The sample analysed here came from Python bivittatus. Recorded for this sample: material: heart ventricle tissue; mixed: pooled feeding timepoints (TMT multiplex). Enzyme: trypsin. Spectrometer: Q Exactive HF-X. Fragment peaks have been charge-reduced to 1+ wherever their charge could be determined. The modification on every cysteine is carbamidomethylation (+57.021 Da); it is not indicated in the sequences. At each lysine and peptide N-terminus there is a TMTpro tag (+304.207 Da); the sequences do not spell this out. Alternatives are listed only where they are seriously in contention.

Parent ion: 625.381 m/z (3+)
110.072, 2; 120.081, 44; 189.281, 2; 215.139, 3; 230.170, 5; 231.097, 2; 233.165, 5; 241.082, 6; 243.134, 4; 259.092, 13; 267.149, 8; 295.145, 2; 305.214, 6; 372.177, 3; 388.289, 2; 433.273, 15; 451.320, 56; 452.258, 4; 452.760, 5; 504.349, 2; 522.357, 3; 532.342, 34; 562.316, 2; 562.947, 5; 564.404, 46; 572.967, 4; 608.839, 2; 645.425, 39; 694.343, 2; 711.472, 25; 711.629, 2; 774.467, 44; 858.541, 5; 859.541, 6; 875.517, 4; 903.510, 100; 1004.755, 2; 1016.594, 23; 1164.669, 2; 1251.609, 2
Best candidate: QVLEEIFFLK
Confidence: 0.99
Matched intensity: 90%; Cleavages seen: 9 of 9; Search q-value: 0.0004; Observed mass: 1873.121 Da; Stretches of unproven order: none
Ion assignments: imm(F) (120.08), internal LE-CO (215.14), internal EE-CO (231.10), internal EE-H2O (241.08), internal LE (243.13), internal EE (259.09), internal FF-CO (267.15), internal FF (295.15), tag ion (305.21), internal LEE (372.18), b1 (433.27), y1 (451.32), a2 (504.35), b2 (532.34), y2 (564.40), b3 (645.43), y3 (711.47), b4 (774.47), y4 (858.54), a5 (875.52), b5 (903.51), b6 (1016.59)